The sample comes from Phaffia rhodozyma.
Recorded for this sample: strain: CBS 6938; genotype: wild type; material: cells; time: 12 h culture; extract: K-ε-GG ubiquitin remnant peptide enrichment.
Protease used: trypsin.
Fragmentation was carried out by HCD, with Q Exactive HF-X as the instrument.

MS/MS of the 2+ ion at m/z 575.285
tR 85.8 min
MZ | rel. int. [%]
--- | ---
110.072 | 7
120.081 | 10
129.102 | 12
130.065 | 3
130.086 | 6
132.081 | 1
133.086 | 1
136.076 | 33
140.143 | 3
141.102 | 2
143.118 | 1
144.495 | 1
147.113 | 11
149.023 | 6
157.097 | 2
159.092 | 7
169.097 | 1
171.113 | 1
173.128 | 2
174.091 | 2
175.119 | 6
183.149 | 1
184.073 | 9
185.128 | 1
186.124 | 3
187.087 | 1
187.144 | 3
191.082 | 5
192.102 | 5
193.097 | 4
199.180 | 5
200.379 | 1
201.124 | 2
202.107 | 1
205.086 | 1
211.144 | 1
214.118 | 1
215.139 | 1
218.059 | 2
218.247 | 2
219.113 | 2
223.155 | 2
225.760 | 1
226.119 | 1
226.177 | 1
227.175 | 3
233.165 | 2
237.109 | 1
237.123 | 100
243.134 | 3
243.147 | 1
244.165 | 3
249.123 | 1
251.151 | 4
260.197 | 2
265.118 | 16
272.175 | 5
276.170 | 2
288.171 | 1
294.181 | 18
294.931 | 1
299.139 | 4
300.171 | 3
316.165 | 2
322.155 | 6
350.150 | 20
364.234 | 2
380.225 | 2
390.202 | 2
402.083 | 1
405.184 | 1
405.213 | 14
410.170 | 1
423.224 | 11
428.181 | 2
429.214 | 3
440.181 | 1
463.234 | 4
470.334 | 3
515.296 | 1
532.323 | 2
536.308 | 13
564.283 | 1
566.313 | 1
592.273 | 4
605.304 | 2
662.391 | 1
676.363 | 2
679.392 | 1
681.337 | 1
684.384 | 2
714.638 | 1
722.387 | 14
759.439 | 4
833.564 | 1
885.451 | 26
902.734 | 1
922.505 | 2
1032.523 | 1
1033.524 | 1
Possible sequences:
1. TYYWIEFK 0.99
Molecular formula: C59H76N10O14
Theoretical neutral mass: 1148.5542 Da
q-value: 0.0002
From protein: Transcription initiation factor IIE, alpha subunit (A0A0F7SJM8)
Annotation: 120.081 is F immonium; 129.102 is y1-H2O; 130.086 is y1-NH3; 136.076 is Y immonium; 147.113 is y1; 159.092 is W immonium; 215.139 is internal IE-CO; 237.123 is a2; 243.134 is internal IE; 265.118 is b2; 272.175 is internal WI-CO; 276.170 is y2-H2O; 294.181 is y2; 300.171 is internal WI; 322.155 is internal YW-CO; 350.150 is internal YW; 390.202 is internal IEF; 405.213 is y3-H2O; 410.170 is b3-H2O; 423.224 is y3; 428.181 is b3; 429.214 is internal WIE; 463.234 is internal YWI; 536.308 is y4; 592.273 is internal YWIE; 722.387 is y5; 885.451 is y6